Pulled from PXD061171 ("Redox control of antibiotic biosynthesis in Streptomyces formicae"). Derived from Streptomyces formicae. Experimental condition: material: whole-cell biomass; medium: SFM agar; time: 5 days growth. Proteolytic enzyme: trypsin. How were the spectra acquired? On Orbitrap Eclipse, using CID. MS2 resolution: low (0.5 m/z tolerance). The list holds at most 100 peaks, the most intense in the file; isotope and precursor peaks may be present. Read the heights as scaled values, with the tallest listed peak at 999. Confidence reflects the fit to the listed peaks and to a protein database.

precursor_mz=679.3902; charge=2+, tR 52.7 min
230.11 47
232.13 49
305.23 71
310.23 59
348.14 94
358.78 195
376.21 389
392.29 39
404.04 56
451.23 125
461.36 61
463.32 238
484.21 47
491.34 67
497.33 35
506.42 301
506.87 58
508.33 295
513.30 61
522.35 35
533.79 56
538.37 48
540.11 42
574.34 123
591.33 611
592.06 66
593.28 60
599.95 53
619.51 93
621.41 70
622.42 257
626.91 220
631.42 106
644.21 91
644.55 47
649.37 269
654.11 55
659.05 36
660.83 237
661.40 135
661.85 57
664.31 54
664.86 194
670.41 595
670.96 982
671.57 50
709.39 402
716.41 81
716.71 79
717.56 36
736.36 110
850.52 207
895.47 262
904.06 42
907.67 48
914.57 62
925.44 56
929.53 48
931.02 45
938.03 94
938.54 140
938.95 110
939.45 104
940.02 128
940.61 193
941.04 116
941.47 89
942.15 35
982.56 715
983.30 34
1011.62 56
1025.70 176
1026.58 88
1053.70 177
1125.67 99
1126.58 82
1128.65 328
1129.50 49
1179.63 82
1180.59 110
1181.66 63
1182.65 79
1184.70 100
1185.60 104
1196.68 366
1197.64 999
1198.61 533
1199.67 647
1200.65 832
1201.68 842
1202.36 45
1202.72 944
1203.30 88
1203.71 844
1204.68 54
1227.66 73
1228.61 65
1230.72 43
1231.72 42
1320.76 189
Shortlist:
1. (+304.21)-ASWSNGK(+304.21) 99%
Molecular formula: C48[13C]14H98N12[15N]4O17
Calculated mass: 1356.7647 Da
Backbone bonds with an ion: 6 of 6
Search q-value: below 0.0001
Taxon: Streptomyces formicae
Precursor neutral mass: 1356.766 Da
Peak labels: 348.14 is a1+, 376.21 is b1+, 451.23 is y1+, 463.32 is b2+, 491.34 is y2-NH3+, 508.33 is y2+, 621.41 is a3+, 622.42 is y3+, 631.42 is b3-H2O+, 649.37 is b3+, 670.41 is prec-H2O++, 709.39 is y4+, 736.36 is b4+, 850.52 is b5+, 895.47 is y5+, 982.56 is y6+